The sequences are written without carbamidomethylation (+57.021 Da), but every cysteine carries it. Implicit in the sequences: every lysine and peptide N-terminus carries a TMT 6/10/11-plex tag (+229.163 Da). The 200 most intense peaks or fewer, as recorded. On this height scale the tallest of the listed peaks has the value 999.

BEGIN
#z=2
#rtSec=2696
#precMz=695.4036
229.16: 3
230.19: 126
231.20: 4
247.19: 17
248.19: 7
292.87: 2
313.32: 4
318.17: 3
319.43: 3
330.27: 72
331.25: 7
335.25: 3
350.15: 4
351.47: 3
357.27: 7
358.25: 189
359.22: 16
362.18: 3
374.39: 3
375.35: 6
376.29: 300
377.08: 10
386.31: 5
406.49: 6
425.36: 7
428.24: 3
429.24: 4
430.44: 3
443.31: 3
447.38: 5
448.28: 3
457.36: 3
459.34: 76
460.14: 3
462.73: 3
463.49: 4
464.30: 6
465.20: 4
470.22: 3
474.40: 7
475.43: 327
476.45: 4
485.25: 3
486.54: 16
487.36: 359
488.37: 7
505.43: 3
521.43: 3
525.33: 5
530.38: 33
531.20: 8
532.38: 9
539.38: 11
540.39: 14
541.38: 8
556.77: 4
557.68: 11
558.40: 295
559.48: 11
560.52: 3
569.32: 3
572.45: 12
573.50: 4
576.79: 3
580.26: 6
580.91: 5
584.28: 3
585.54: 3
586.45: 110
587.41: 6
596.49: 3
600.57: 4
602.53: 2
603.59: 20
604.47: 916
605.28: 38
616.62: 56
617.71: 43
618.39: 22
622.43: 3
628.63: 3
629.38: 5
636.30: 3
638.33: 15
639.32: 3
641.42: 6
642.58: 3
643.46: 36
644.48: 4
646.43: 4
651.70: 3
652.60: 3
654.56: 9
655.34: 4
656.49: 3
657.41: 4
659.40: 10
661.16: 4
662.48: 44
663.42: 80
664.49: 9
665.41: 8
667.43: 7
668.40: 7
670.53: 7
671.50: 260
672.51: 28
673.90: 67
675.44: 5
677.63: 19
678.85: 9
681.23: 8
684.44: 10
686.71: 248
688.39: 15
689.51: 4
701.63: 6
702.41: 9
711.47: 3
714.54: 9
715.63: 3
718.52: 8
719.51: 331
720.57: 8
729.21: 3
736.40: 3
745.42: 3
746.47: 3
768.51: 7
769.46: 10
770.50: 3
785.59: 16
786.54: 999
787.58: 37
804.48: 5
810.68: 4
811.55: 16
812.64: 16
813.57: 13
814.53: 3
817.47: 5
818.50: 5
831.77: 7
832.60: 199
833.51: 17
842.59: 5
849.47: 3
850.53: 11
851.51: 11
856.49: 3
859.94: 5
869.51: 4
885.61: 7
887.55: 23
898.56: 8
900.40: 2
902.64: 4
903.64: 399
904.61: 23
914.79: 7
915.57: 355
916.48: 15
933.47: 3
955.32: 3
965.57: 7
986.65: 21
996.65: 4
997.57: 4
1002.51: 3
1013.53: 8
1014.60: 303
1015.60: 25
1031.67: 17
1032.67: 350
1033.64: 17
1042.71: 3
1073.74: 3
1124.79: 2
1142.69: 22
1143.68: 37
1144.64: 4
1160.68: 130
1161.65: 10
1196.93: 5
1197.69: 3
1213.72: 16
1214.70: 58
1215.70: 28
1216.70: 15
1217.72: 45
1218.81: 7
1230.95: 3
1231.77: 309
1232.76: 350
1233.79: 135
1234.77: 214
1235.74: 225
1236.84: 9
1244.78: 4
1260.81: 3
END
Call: QEAIDEVK
Posterior probability: 99%
Modified residues: only the fixed ones
Precursor mass error: +0.7 ppm
Matched intensity: 69%
Cleavages seen: 7 of 7
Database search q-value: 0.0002
Taxon: Homo sapiens
Neutral mass: 1388.793 Da
Residues the ladder does not order: none
Peak annotations:
mz,ion
330.27,a1
358.25,b1
359.22,b1 isotope
376.29,y1
459.34,a2
475.43,y2
476.45,y2 isotope
487.36,b2
488.37,b2 isotope
530.38,a3
558.40,b3
559.48,b3 isotope
586.45,y3-H2O
587.41,y3-H2O isotope
604.47,y3
605.28,y3 isotope
643.46,a4
671.50,b4
672.51,b4 isotope
686.71,prec-H2O++
719.51,y4
720.57,y4 isotope
786.54,b5
787.58,b5 isotope
832.60,y5
833.51,y5 isotope
887.55,a6
903.64,y6
904.61,y6 isotope
915.57,b6
916.48,b6 isotope
986.65,a7
1014.60,b7
1032.67,y7
1033.64,y7 isotope

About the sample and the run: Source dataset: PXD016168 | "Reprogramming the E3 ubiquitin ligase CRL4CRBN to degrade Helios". Sample: Homo sapiens. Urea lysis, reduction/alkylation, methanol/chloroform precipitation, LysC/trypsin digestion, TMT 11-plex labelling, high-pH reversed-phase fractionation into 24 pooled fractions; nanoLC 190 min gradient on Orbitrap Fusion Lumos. Sample details: run type: fraction series; strain: Jurkat; material: cells; health: T-cell acute lymphoblastic leukemia cell line; time: 4 hours; tmt channels: vehicle (DMSO) x3, ALV1 1 µM, ALV2 1 µM; fraction: 16. The peptides come from proteins digested with trypsin. Instrument = Orbitrap Fusion Lumos; fragmentation = CID. Fragments were measured at unit resolution, so match them within 0.5 m/z.